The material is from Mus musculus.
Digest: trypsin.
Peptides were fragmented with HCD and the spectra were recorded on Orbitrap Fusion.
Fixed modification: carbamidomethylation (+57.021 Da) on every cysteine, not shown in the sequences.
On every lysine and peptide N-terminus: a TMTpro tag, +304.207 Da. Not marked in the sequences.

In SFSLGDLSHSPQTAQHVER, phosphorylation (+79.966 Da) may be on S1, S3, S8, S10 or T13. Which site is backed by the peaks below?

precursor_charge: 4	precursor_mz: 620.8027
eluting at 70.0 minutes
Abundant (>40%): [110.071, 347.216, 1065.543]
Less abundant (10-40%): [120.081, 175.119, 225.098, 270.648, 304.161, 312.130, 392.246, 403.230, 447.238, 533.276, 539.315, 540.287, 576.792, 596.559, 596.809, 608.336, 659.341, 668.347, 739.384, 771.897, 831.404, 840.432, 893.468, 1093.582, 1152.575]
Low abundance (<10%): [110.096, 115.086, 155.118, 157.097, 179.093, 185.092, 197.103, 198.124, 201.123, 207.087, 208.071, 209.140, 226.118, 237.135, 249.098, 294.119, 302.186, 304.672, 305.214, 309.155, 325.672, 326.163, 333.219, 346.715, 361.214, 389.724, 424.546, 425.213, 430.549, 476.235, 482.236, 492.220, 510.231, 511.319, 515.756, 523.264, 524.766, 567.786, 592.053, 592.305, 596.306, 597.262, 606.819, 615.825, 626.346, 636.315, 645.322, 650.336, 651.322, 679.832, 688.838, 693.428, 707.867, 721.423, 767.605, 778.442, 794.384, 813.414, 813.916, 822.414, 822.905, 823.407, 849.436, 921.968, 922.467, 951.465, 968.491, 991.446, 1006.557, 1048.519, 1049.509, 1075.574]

ion(s): b1 at 392.246 and b2 at 539.315 | fits: S3 | does not fit: S1. The ion evidence from y16+++ at 592.305, y12++ at 688.838 and y15++ at 831.404 matches a modified S3 and not a modification on S8. Looking at y10++ at 576.792, y15++ at 831.404 and y10 at 1152.575, the match is with S3, not with S10. site: S3 | peptide: SFS(+79.97)LGDLSHSPQTAQHVER.

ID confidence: 0.99
Fragment matches:
mz,ion
110.071,Imm-H
120.081,Imm-F
157.097,internal SP-CO
175.119,y1
185.092,internal SP
197.103,internal SH-CO
198.124,internal PQ-CO
201.123,internal LS
207.087,internal SH-H2O
209.140,internal HV-CO
225.098,internal SH
226.118,internal PQ
237.135,internal HV
270.648,y4++
294.119,internal SHS-H2O
304.161,y2
305.214,intact tag
312.130,internal SHS
325.672,y5-H2O++
326.163,y5-NH3++
392.246,b1
403.230,y3
425.213,internal LSHS
430.549,y11+++
476.235,y8-NH3++
511.319,a2
523.264,y4-NH3
524.766,y9-NH3++
533.276,y9++
539.315,b2
540.287,y4
567.786,y10-H2O++
576.792,y10++
592.305,y16+++
596.306,p-H3PO4++++
596.559,p-H3PO4++++ 13C
596.809,p-H3PO4++++ 13C2
608.336,b3-H3PO4
615.825,b9-H3PO4++
636.315,y11-H2O++
645.322,y11++
650.336,y5-H2O
651.322,y5-NH3
659.341,b10-H3PO4++
668.347,y5
679.832,y12-H2O++
688.838,y12++
707.867,b11-H3PO4++
721.423,b4-H3PO4
739.384,y6
771.897,b12-H3PO4++
778.442,b5-H3PO4
794.384,y14-NH3++
822.414,y7-H2O
823.407,y7-NH3
831.404,y15++
840.432,y7
893.468,b6-H3PO4
921.968,b15-H3PO4++
922.467,b15-H3PO4++ 13C
951.465,y8-NH3
968.491,y8
991.446,b6
1006.557,b7-H3PO4
1048.519,y9-NH3
1065.543,y9
1093.582,b8-H3PO4
1152.575,y10